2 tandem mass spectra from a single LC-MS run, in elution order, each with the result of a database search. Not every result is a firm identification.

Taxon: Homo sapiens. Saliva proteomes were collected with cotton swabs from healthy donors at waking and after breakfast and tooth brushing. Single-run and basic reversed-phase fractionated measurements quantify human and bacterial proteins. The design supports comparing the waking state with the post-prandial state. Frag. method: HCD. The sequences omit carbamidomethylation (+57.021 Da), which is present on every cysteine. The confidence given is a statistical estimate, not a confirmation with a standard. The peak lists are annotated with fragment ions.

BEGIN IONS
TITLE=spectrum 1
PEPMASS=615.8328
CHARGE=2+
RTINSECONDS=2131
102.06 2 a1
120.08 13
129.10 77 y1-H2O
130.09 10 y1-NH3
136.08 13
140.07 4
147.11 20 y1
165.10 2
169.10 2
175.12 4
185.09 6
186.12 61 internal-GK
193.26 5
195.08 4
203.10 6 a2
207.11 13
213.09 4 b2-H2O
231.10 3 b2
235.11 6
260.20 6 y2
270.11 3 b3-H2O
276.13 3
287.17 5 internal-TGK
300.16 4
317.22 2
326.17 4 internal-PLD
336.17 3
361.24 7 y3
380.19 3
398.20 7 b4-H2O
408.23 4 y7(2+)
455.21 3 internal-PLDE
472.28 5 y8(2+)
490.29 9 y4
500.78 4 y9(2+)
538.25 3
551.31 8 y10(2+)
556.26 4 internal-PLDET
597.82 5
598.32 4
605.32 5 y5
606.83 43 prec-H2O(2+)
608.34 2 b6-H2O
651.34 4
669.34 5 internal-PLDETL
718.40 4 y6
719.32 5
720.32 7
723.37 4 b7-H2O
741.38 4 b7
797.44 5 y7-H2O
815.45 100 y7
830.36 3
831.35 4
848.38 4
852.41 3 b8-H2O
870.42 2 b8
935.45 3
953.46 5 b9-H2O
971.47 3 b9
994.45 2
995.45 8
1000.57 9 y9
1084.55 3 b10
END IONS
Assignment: ETGKPLDETLK
ID confidence: 0.99
Other possibilities: none found
Modified residues: none
Bond coverage: 10 of 10
Protein's organism: Homo sapiens
Precursor neutral mass: 1229.651 Da

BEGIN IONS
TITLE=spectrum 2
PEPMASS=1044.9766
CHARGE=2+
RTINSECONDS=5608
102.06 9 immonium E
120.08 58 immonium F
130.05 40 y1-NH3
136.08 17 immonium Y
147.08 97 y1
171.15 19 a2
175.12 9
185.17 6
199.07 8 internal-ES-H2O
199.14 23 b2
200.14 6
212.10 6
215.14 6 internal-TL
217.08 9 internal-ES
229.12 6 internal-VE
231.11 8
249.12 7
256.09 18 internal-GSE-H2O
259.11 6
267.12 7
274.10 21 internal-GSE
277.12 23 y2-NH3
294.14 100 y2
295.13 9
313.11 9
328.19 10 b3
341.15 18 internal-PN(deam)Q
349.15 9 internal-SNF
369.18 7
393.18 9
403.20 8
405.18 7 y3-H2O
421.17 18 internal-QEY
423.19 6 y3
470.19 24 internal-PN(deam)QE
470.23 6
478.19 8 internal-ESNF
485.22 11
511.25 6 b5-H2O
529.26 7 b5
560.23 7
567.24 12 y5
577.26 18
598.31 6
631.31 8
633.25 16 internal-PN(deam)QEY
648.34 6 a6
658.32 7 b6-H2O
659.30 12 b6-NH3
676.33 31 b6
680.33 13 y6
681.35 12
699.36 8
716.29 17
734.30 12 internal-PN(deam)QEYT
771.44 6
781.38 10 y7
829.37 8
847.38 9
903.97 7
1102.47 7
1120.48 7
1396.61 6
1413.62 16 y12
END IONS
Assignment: VVESNFPN(deam)QEYTLGSEFQ
ID confidence: 0.55
Other possibilities: VVESNFPNQ(deam)EYTLGSEFQ 0.45
Protein's organism: Homo sapiens
Precursor neutral mass: 2087.939 Da